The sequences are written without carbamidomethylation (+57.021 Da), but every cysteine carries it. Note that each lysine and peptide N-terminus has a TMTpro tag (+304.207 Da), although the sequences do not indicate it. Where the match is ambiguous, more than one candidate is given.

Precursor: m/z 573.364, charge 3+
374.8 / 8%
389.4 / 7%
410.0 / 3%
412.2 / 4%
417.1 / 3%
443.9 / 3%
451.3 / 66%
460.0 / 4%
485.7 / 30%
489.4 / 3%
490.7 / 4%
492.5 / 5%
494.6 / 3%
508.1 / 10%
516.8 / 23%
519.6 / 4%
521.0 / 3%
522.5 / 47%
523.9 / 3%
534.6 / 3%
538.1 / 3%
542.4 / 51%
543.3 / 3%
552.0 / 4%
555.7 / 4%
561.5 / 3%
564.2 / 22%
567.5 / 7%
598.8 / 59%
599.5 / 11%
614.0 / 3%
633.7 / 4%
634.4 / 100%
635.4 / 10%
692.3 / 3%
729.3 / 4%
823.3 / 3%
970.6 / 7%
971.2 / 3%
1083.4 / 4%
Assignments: 451.3 (y1), 522.5 (y2), 635.4 (y3), 374.8 (y4++), 970.6 (b5), 485.7 (b5++), 542.4 (b6++), 598.8 (b7++), 634.4 (b8++)
Likeliest peptide: YLELFLLAK [0.99]
Mods: only the fixed ones
Explained intensity: 70%
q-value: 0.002
Measured neutral mass: 1717.070 Da
Residues the ladder does not order: Y1-F5

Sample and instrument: Sample species: Mus musculus. Sample details: material: retina; mixed conditions: nine mouse strains at 4, 12 and 18 months, both sexes, plus pooled carrier channel. Digested with trypsin. Precursors were fragmented using CID; instrument: Orbitrap Eclipse. The fragment scans are low resolution (about ±0.5 m/z).